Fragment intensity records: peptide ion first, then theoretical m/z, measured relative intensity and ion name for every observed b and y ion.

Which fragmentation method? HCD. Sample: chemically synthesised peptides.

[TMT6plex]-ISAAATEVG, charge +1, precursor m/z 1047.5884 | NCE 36
peak 343.254 / 70 (b1)
peak 430.286 / 60 (b2)
peak 501.323 / 84 (b3)
peak 572.361 / 100 (b4)
peak 643.398 / 61 (b5)
peak 744.445 / 26 (b6)
peak 873.488 / 36 (b7)
peak 972.556 / 12 (b8)

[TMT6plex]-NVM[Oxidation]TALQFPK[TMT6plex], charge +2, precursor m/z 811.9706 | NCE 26
peak 344.213 / 20 (b1)
peak 376.276 / 10 (y1)
peak 443.282 / 24 (b2)
peak 473.328 / 100 (y2)
peak 590.317 / 10 (b3)
peak 620.397 / 37 (y3)
peak 691.365 / 9 (b4)
peak 748.456 / 23 (y4)
peak 762.402 / 18 (b5)
peak 861.540 / 18 (y5)
peak 875.486 / 19 (b6)
peak 932.577 / 17 (y6)
peak 1003.544 / 30 (b7)
peak 1033.624 / 12 (y7)
peak 1150.613 / 43 (b8)
peak 1180.660 / 12 (y8)
peak 1279.728 / 9 (y9)

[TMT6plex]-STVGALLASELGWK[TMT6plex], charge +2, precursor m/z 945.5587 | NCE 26
peak 317.202 / 28 (b1)
peak 376.276 / 94 (y1)
peak 418.250 / 35 (b2)
peak 517.318 / 82 (b3)
peak 562.355 / 38 (y2)
peak 574.340 / 23 (b4)
peak 619.377 / 91 (y3)
peak 645.377 / 60 (b5)
peak 732.461 / 66 (y4)
peak 758.461 / 90 (b6)
peak 861.503 / 26 (y5)
peak 871.545 / 100 (b7)
peak 942.582 / 78 (b8)
peak 948.535 / 78 (y6)
peak 1019.572 / 92 (y7)
peak 1029.614 / 22 (b9)
peak 1132.656 / 63 (y8)
peak 1158.657 / 37 (b10)
peak 1245.740 / 38 (y9)
peak 1271.741 / 43 (b11)
peak 1316.778 / 12 (y10)
peak 1328.762 / 26 (b12)
peak 1373.799 / 56 (y11)
peak 1472.867 / 14 (y12)
peak 1514.842 / 23 (b13)

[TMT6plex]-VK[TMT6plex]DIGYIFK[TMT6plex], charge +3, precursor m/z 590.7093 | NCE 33
peak 329.239 / 4 (b1)
peak 343.752 / 4 (b2 2+)
peak 376.276 / 11 (y1)
peak 401.265 / 100 (b3 2+)
peak 457.807 / 26 (b4 2+)
peak 486.318 / 16 (b5 2+)
peak 523.344 / 31 (y2)
peak 567.850 / 35 (b6 2+)
peak 624.392 / 28 (b7 2+)
peak 636.428 / 14 (y3)
peak 697.926 / 6 (b8 2+)
peak 721.445 / 7 (y8 2+)
peak 799.492 / 8 (y4)
peak 801.523 / 2 (b3)
peak 856.513 / 14 (y5)
peak 914.608 / 1 (b4)
peak 969.597 / 15 (y6)
peak 971.629 / 3 (b5)
peak 1084.624 / 1 (y7)
peak 1134.692 / 2 (b6)
peak 1247.776 / 1 (b7)